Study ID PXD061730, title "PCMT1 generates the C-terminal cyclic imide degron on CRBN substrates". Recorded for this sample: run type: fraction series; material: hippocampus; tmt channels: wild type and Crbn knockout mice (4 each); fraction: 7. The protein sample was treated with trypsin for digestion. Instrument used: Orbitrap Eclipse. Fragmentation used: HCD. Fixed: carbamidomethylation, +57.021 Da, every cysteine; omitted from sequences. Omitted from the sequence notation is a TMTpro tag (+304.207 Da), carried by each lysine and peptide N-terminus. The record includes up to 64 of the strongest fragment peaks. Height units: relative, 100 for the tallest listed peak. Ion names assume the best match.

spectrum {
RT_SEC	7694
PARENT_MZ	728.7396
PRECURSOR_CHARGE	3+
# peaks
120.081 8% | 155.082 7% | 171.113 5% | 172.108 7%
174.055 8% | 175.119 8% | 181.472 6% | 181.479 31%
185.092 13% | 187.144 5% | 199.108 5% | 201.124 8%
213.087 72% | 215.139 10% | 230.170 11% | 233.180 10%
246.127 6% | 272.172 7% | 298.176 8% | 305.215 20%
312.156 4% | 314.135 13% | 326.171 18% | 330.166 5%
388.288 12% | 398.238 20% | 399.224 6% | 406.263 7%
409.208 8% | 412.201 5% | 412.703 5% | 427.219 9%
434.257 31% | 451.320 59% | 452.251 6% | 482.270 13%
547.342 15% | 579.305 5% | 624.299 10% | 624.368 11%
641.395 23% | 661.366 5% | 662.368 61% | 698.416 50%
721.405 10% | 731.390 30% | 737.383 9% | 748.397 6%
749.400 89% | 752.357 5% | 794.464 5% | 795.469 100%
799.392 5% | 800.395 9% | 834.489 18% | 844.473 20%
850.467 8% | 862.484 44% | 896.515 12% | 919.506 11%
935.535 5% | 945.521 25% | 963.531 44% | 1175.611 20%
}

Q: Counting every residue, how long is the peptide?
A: Number of residues: 14.

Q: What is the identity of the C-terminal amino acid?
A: Lysine, K.

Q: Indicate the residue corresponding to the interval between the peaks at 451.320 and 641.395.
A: A difference of 190.075 is observed; it matches tryptophan (W) with oxidation to kynurenine, residue mass 190.074.

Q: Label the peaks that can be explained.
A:
mz,ion
451.320,y1
641.395,y2
698.416,y3
795.469,y4
398.238,y4++
896.515,y5
434.257,b1
547.342,b2
662.368,b3
749.400,b4
862.484,b5
963.531,b6
1175.611,b8
624.368,y2-NH3
731.390,b4-H2O
844.473,b5-H2O
945.521,b6-H2O
406.263,a1
721.405,a4
834.489,a5
935.535,a6
155.082,internal PG
171.113,internal TP-CO
185.092,internal PD-CO
187.144,internal IT-CO
199.108,internal TP
201.124,internal SI
213.087,internal PD
215.139,internal IT
312.156,internal DIT-H2O
314.135,internal TPD
326.171,internal PDI
330.166,internal DIT
399.224,internal SITP
427.219,internal ITPD
305.215,intact tag

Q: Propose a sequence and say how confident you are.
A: ELDSITPDITPGW[Trp->Kynurenin]K (confidence 90%)